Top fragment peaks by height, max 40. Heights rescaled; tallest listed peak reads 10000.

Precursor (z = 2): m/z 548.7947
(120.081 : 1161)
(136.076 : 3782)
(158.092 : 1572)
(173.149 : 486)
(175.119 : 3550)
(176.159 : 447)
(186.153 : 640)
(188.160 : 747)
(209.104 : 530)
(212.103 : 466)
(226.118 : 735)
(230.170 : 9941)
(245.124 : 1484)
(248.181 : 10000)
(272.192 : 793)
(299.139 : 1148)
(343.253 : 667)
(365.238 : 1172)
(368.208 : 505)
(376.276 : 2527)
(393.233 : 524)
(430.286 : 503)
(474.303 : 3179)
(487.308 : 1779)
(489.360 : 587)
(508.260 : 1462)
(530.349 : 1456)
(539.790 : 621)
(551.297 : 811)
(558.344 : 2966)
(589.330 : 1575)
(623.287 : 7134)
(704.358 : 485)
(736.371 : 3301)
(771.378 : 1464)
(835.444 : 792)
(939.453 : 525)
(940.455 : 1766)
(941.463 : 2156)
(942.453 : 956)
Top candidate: (tmt)-YDDLVSR (very high)
Theoretical neutral mass: 1095.5763 Da
Mass error: -1.3 ppm
From protein: ADAMTS-like protein 1 (ADAMTSL1, Q8N6G6)
Taxon: Homo sapiens
Observed mass: 1095.575 Da
Explained peaks: 136.076: imm. Y; 158.092: y1-17; 175.119: y1; 230.170: intact tag; 245.124: y2-17; 365.238: a1; 393.233: b1; 474.303: y4; 508.260: b2; 539.790: precursor-18(2+); 589.330: y5; 623.287: b3; 704.358: y6; 736.371: b4; 835.444: b5

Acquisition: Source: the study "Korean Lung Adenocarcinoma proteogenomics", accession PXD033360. Organism: Homo sapiens. The sample: material: lung tissue; clinical group: never-smoker lung adenocarcinoma without EGFR or ALK alteration; extract: tryptic peptides, high-pH reversed-phase fraction, global proteome; fraction: 1. Cleaved with trypsin. Instrument = Q Exactive; fragmentation = HCD.